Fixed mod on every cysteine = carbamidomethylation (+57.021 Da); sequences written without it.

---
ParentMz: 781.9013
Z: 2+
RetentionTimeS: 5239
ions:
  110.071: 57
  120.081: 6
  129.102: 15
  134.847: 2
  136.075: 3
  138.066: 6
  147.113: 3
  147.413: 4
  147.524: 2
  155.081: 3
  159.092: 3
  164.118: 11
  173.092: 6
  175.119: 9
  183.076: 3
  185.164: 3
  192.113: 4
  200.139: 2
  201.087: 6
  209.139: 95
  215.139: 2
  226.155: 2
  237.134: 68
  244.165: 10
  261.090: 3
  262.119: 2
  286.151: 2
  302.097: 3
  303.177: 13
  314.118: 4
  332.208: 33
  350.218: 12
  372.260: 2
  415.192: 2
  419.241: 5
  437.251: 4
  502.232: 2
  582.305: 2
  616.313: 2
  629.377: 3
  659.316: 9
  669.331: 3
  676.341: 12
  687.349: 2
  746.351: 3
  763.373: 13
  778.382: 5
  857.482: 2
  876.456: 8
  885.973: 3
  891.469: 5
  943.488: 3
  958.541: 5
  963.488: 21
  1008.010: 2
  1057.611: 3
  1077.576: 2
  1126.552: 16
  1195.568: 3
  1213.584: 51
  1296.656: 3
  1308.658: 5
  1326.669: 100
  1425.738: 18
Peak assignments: 110.07 (immonium H); 120.08 (immonium F); 136.08 (immonium Y); 175.12 (y1); 209.14 (a2); 237.13 (b2); 286.15 (y2-NH3); 303.18 (y2); 332.21 (b3-H2O); 350.22 (b3); 415.19 (y3-NH3); 419.24 (b4-H2O); 437.25 (b4); 502.23 (int PFEQ); 582.31 (b5-H2O); 659.32 (y5-NH3); 669.33 (b6-H2O); 676.34 (y5); 687.35 (b6); 746.35 (y6-NH3); 763.37 (y6); 876.46 (y7); 963.49 (y8); 1126.55 (y9); 1195.57 (y10-H2O); 1213.58 (y10); 1308.66 (y11-H2O); 1326.67 (y11); 1425.74 (y12)
Peptide call: HVISYSLSPFEQR (confident)
Formula: C71H107N19O21
Explained intensity: 81%
Backbone bonds with an ion: 10 of 12
Protein: Cytochrome b-c1 complex subunit 8 (Uqcrq, Q9CQ69)
Species: Mus musculus
Residues the ladder does not order: P9-E11
Likely co-fragmented peptide: EAMEDGEIDGNKVTLDWAKPK, charge 3, m/z 782.71; its peaks: 147.11 (y1); 201.09 (b2); 244.17 (y2); 372.26 (y3); 629.38 (y5); 857.48 (y7); 958.54 (y8)

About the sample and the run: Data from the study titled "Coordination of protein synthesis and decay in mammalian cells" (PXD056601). Sampled organism(s): Mus musculus. The peptides result from digestion with trypsin. Peptides were fragmented with HCD and the spectra were recorded on Orbitrap Exploris 480.